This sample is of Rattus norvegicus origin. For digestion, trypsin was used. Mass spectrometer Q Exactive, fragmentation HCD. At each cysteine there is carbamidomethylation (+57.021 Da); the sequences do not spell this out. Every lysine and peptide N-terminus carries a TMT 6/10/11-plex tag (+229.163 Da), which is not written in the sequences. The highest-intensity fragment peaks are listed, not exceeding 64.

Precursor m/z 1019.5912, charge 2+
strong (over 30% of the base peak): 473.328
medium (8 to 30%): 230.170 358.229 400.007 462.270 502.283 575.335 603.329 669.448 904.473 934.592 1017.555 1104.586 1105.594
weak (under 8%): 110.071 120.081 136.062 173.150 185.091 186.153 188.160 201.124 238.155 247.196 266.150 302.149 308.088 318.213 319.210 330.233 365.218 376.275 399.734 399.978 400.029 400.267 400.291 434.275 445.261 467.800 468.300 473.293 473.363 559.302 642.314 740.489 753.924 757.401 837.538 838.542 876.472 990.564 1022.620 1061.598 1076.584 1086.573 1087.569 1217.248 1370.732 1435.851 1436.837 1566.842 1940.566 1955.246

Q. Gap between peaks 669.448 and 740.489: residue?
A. They sit 71.041 apart, and that matches alanine (A) (residue mass 71.037).

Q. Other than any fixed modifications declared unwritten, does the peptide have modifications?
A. None.

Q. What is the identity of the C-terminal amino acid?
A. K, that is, lysine.

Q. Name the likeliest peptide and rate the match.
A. QSGTPGFLSPPAPVPK 99%

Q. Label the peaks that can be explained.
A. 120.08 imm F; 185.09 SP internal; 201.12 LS internal; 230.17 intact tag; 266.15 PPA internal; 302.15 PGF internal; 330.23 a1; 358.23 b1; 365.22 PAPV internal; 376.28 y1; 445.26 b2; 462.27 PPAPV internal; 473.33 y2; 502.28 b3; 575.34 a4; 603.33 b4; 669.45 y4; 740.49 y5; 757.40 b6; 837.54 y6; 838.54 y6 iso1; 876.47 a7; 904.47 b7; 934.59 y7; 1017.56 b8; 1086.57 b9-H2O; 1087.57 b9-NH3; 1104.59 b9; 1105.59 b9 iso1; 1435.85 y12